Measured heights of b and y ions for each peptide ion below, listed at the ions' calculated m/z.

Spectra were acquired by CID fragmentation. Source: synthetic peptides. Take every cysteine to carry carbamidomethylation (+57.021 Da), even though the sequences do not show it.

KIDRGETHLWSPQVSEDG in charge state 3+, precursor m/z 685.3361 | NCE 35
• 320.109 <0.01> <y3>
• 407.141 <0.06> <y4>
• 469.246 <0.02> <b8(2+)>
• 506.209 <0.03> <y5>
• 525.788 <0.05> <b9(2+)>
• 618.828 <0.11> <b10(2+)>
• 627.791 <0.02> <y11(2+)>
• 662.344 <0.18> <b11(2+)>
• 710.870 <0.01> <b12(2+)>
• 731.321 <0.07> <y7>
• 742.836 <0.01> <y13(2+)>
• 774.900 <0.39> <b13(2+)>
• 818.353 <0.05> <y8>
• 824.434 <1.00> <b14(2+)>
• 849.398 <0.02> <y15(2+)>
• 867.950 <0.24> <b15(2+)>
• 906.911 <0.02> <y16(2+)>
• 932.471 <0.44> <b16(2+)>
• 963.453 <0.06> <y17(2+)>
• 1004.432 <0.02> <y9>

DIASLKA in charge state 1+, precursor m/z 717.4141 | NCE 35
• 218.150 <0.17> <y2>
• 229.118 <0.25> <b2>
• 300.155 <0.05> <b3>
• 331.234 <0.17> <y3>
• 387.187 <0.42> <b4>
• 418.266 <0.20> <y4>
• 489.303 <0.32> <y5>
• 500.271 <0.32> <b5>
• 602.387 <0.61> <y6>
• 628.366 <1.00> <b6>

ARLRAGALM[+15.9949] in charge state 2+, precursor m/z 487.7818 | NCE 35
• 166.053 <0.21> <y1>
• 228.146 <0.08> <b2>
• 249.169 <0.03> <b4(2+)>
• 279.137 <0.14> <y2>
• 284.688 <0.04> <b5(2+)>
• 313.198 <0.07> <b6(2+)>
• 341.230 <0.04> <b3>
• 348.717 <0.18> <b7(2+)>
• 350.174 <0.03> <y3>
• 374.213 <0.03> <y7(2+)>
• 405.259 <1.00> <b8(2+)>
• 407.196 <0.07> <y4>
• 452.263 <0.11> <y8(2+)>
• 478.233 <0.14> <y5>
• 497.331 <0.06> <b4>
• 568.368 <0.01> <b5>
• 634.334 <0.06> <y6>
• 747.418 <0.24> <y7>
• 809.510 <0.04> <b8>

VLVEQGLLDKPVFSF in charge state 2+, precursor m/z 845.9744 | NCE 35
• 253.118 <0.10> <y2>
• 312.228 <0.06> <b3>
• 400.187 <0.27> <y3>
• 441.271 <0.10> <b4>
• 499.255 <0.02> <y4>
• 569.329 <0.18> <b5>
• 596.308 <0.79> <y5>
• 596.850 <0.30> <b11(2+)>
• 625.843 <0.04> <y11(2+)>
• 626.351 <0.12> <b6>
• 646.385 <0.09> <b12(2+)>
• 690.364 <0.09> <y12(2+)>
• 719.919 <0.31> <b13(2+)>
• 724.403 <0.64> <y6>
• 739.435 <0.81> <b7>
• 763.435 <0.60> <b14(2+)>
• 796.440 <0.07> <y14(2+)>
• 839.430 <0.08> <y7>
• 852.519 <0.23> <b8>
• 952.514 <0.67> <y8>
• 967.546 <0.68> <b9>
• 1065.598 <0.18> <y9>
• 1095.641 <0.66> <b10>
• 1122.619 <0.46> <y10>
• 1192.694 <0.03> <b11>
• 1250.678 <0.13> <y11>
• 1291.762 <1.00> <b12>
• 1379.721 <0.13> <y12>
• 1438.830 <0.46> <b13>
• 1478.789 <0.04> <y13>

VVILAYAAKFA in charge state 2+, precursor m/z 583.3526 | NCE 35
• 237.123 <0.38> <y2>
• 312.228 <0.05> <b3>
• 365.218 <0.17> <y3>
• 425.312 <0.06> <b4>
• 427.742 <0.02> <y8(2+)>
• 436.255 <0.10> <y4>
• 465.295 <0.41> <b9(2+)>
• 484.284 <0.03> <y9(2+)>
• 496.349 <0.15> <b5>
• 507.293 <0.09> <y5>
• 533.818 <0.10> <y10(2+)>
• 538.829 <0.89> <b10(2+)>
• 659.413 <0.13> <b6>
• 670.356 <0.19> <y6>
• 730.450 <0.10> <b7>
• 741.393 <0.12> <y7>
• 801.487 <0.40> <b8>
• 854.477 <0.08> <y8>
• 929.582 <1.00> <b9>
• 1076.650 <0.13> <b10>

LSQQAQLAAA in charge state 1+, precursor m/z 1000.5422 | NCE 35
• 473.272 <0.03> <y5>
• 528.278 <0.01> <b5>
• 656.336 <0.10> <b6>
• 769.420 <0.22> <b7>
• 800.426 <0.05> <y8>
• 840.457 <0.68> <b8>
• 887.458 <0.02> <y9>
• 911.495 <1.00> <b9>